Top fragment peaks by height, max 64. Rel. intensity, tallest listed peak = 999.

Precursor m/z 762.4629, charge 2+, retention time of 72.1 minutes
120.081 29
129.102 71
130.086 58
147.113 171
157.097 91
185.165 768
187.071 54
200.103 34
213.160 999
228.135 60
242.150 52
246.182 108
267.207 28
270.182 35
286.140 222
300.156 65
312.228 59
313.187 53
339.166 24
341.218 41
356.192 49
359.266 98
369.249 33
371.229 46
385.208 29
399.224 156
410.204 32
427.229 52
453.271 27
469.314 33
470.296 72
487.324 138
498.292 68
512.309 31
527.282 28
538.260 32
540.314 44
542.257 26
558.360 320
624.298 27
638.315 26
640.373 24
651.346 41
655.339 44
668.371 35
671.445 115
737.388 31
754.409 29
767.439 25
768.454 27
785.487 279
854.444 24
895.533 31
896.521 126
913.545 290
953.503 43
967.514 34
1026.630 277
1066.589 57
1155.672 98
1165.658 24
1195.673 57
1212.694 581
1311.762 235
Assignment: VLVGELQNIAQLVK, probability 99%
Modified residues: none; Monoisotopic mass: 1522.9083 Da; Error: +1.9 ppm; Share of listed intensity explained: 88%; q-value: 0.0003; Neutral mass: 1522.911 Da; Order taken from the database: V1-L2
Peak identities:
ion	m/z
b2	213.160
a2	185.165
y11	1212.694
y5	558.360
y8	913.545
y7	785.487
y9	1026.630
y12	1311.762
internal VGE	286.140
y1	147.113
internal LVGE	399.224
y4	487.324
y8-17	896.521
y6	671.445
y2	246.182
y3	359.266
y10	1155.672
internal VG	157.097
y4-17	470.296
y1-18	129.102
b5	498.292
internal GEL	300.156
internal NI	228.135
b3	312.228
y1-17	130.086
y11-17	1195.673
internal GE	187.071
internal IAQ	313.187
internal QNIA	427.229
internal LQ	242.150
internal LQN	356.192
internal QLV	341.218
internal LVG	270.182
internal AQ	200.103
y4-18	469.314
b4	369.249
y7-17	768.454
b11	1165.658

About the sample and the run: Protease used: trypsin. Mass spectrometer Orbitrap Exploris 480, fragmentation HCD.